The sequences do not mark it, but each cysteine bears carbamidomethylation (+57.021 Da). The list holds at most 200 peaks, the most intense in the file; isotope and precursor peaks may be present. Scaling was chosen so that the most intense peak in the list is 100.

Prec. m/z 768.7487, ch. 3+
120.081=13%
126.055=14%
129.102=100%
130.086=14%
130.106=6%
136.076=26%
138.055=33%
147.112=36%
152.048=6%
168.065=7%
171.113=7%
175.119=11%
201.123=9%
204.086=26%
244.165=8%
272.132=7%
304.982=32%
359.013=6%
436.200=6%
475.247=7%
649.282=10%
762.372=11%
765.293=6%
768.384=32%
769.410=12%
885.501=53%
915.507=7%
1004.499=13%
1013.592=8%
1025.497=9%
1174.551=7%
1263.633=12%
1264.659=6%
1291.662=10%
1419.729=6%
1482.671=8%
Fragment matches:
y1-H2O 129.102
y8 885.501
y1 147.112
imm. Y 136.076
y1-NH3 130.086
b8 1004.499
b6 762.372
b11 1291.662
b5 649.282
y9 1013.592
b16++ 915.507
b10-H2O 1174.551
y4 475.247
b12 1419.729
y1-H2O M+1 130.106
Potential peptides:
  YDRVDIIETSVKPSILEAQK, probability 0.90
Modifications: none
Bonds covered: 7 of 19
Protein match: Elongator complex protein 1 (Elp1, Q7TT37)
Protein's organism: Mus musculus
Order not fixed by the main ion series: Y1-D5, I7-E8, T9-V11, P13-L16, E17-Q19

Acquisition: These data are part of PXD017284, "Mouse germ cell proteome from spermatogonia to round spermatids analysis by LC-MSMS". Derived from Mus musculus. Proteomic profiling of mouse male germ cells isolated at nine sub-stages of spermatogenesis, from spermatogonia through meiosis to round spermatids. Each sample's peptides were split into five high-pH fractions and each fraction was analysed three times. Sample conditions: material: male germ cells; fraction: fraction 3. Protease for the digest: trypsin. Acquisition: HCD on Q Exactive HF.